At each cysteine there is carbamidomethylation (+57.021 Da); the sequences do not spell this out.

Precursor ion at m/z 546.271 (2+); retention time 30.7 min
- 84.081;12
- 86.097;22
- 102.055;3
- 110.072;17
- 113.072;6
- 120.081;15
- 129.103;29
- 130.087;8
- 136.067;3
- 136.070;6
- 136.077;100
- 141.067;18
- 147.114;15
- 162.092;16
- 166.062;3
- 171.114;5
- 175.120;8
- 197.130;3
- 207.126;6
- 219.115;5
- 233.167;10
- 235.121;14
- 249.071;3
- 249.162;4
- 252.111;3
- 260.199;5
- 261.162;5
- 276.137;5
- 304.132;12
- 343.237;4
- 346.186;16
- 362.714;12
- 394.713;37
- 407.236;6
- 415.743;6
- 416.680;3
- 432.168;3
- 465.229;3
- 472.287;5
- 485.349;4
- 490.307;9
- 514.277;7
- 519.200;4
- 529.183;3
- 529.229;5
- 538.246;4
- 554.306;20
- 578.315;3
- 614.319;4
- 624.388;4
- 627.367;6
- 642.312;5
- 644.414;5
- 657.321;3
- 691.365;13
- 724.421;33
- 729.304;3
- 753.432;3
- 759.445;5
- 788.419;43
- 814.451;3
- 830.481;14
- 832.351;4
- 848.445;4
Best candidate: [Delta:H(2)C(2)]-GGYPHFM[Oxidation]LK - fairly confident
Mods: an acetaldehyde adduct on the N-terminus and oxidation on M7; Calculated mass: 1090.5270 Da; Explained intensity: 77%; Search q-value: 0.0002; Taxon: Prevotella intermedia; Precursor neutral mass: 1090.527 Da; Stretches of unproven order: G1-G2
Annotation:
Imm-K-NH3	84.08
Imm-L/I	86.10
Imm-H	110.07
a2	113.07
Imm-F	120.08
y1-H2O	129.10
y1-NH3	130.09
Imm-Y	136.08
b2	141.07
y1	147.11
PH-CO internal	207.13
PH internal	235.12
y2	260.20
a3	276.14
b3	304.13
y3-CH4SO	343.24
y5 2+	346.19
y6-CH4SO 2+	362.71
y6 2+	394.71
y3	407.24
b7 2+	416.68
y4-CH4SO	490.31
precursor-CH4SO 2+	514.28
PHFM[Oxidation] internal	529.23
b5	538.25
y4	554.31
y5-CH4SO	627.37
PHFM[Oxidation]L internal	642.31
y5	691.37
y6-CH4SO	724.42
y6	788.42
b7	832.35

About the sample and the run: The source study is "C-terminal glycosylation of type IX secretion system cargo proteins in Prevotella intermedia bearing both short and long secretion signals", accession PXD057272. Organism of origin: Prevotella intermedia ATCC 25611 = DSM 20706. The digest was prepared with trypsin. The spectra were recorded on Orbitrap Fusion Lumos.